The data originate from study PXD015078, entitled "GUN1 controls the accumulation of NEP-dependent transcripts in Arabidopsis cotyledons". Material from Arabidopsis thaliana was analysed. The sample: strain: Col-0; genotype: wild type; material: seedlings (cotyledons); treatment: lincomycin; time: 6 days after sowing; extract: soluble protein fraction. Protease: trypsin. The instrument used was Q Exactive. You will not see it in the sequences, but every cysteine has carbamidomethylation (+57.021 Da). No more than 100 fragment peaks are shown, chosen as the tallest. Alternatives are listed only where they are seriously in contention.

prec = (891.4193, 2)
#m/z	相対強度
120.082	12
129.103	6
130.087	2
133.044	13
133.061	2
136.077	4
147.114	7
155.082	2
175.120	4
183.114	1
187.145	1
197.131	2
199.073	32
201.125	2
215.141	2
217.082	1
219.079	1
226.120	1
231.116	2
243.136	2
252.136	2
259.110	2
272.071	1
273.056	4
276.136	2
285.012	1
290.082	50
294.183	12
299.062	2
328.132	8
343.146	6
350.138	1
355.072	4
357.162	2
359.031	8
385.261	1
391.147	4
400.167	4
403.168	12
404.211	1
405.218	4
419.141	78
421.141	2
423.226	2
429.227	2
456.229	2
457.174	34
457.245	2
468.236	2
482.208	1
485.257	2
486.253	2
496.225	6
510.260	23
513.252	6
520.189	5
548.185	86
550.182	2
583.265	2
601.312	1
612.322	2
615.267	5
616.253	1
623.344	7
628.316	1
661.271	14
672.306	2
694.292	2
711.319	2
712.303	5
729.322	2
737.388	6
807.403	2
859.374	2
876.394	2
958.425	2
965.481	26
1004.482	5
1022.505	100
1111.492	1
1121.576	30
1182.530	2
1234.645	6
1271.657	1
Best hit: (-17.03)-QFCELVGPMNISEFK (confidence 99%)
Calculated mass: 1780.8164 Da
Precursor mass error: +4.3 ppm
Intensity explained: 78%
Order not fixed by the main ion series: Q1-F2, P8-M9
Marked peaks: 120.08 = imm(F); 129.10 = y1-H2O; 130.09 = y1-NH3; 133.04 = imm(C(cam)); 147.11 = y1; 155.08 = internal-GP; 183.11 = internal-IS-H2O; 199.07 = internal-SE-H2O; 201.13 = internal-IS; 215.14 = internal-EL-CO; 217.08 = internal-SE; 231.12 = a2; 243.14 = internal-EL; 259.11 = b2; 272.07 = internal-CE-H2O; 290.08 = internal-CE; 294.18 = y2; 343.15 = internal-PMN; 391.15 = a3; 400.17 = internal-GPMN; 403.17 = internal-CEL; 405.22 = y3-H2O; 419.14 = b3; 423.23 = y3; 456.23 = internal-PMNI; 510.26 = y4; 520.19 = a4; 548.19 = b4; 623.34 = y5; 661.27 = b5; 672.31 = internal-PMNISE; 737.39 = y6; 965.48 = y8; 1022.51 = y9; 1121.58 = y10